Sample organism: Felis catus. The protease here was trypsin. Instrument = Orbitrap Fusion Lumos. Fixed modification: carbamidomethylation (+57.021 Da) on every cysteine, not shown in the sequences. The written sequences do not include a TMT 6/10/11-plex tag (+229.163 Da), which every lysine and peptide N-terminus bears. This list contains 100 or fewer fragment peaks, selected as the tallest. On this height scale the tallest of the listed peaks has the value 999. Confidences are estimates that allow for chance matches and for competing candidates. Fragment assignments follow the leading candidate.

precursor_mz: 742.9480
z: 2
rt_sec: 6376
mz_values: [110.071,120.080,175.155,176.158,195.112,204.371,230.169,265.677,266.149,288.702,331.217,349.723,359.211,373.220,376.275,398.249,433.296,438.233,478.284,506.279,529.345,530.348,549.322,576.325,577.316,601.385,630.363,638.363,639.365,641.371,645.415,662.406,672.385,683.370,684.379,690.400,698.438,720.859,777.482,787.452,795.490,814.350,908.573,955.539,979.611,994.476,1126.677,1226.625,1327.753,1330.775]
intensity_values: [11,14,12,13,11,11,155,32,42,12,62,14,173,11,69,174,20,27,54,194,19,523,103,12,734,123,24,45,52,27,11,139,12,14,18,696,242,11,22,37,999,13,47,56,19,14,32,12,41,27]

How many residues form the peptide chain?
10 residues long.

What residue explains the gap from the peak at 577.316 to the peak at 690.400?
Spacing 113.084 -> leucine or isoleucine (L/I), residue mass 113.084.

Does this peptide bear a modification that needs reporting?
The answer is no.

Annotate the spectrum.
y6 795.490 | b3 577.316 | b4 690.400 | y3 530.348 | y5 698.438 | b2 506.279 | y6^2+ 398.249 | b1 359.211 | intact tag 230.169 | a4 662.406 | y4 601.385 | a3 549.322 | y1 376.275 | a1 331.217 | b7 955.539 | a2 478.284 | y7 908.573 | PPA internal 266.149 | b5 787.452 | y9 1126.677 | y2 433.296 | y8 979.611 | imm. F 120.080 | y5^2+ 349.723 | b4-H2O 672.385 | PP internal 195.112

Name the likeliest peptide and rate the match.
EFALPPAPGK [0.99]

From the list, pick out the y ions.
y1, y2, y3, y4, y5, y6, y7, y8 and y9.

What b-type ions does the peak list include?
b1, b2, b3, b4, b5 and b7.